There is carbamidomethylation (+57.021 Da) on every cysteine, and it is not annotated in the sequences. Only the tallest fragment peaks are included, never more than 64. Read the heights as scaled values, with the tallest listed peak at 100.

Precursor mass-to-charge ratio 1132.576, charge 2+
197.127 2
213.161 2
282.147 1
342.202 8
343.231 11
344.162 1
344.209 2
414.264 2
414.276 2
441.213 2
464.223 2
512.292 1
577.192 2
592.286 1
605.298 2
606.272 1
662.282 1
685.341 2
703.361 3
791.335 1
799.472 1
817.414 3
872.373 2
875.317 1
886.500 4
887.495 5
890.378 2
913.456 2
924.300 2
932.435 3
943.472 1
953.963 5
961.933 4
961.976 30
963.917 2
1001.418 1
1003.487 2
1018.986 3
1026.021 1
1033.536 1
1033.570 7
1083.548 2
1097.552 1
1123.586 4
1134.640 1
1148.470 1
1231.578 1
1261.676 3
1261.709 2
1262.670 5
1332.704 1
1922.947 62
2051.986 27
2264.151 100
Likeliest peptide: VIEPTYNDAEVFSTNGLAPVK
Confidence: 0.99
Mods: none | Molecular formula: C102H158N24O34 | Share of listed intensity explained: 83% | Backbone bonds with an ion: 12 of 20 | Protein: WG containing repeat-containing protein (SAMN05444388_101841, A0A1M5HFM2) | Protein positions: 278-298 | Species: Flavobacterium johnsoniae | Precursor neutral mass: 2263.137 Da | Cleavage: one end was not made by the enzyme
Peak annotations:
2264.151 precursor
1922.947 y18
961.976 y18^2+
2051.986 y19
343.231 y3
342.202 b3
1033.570 y10
1262.670 y12 13C
1123.586 precursor-H2O^2+
886.500 y9
1261.676 y12
817.414 b7
703.361 b6
932.435 b8
913.456 y17^2+
1003.487 b9
414.276 y4
197.127 internal PV
213.161 b2
799.472 y8
662.282 internal PTYNDA
1332.704 y13
1231.578 b11

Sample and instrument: Species: Flavobacterium johnsoniae. Protease for the digest: trypsin. Spectrometer: timsTOF Pro.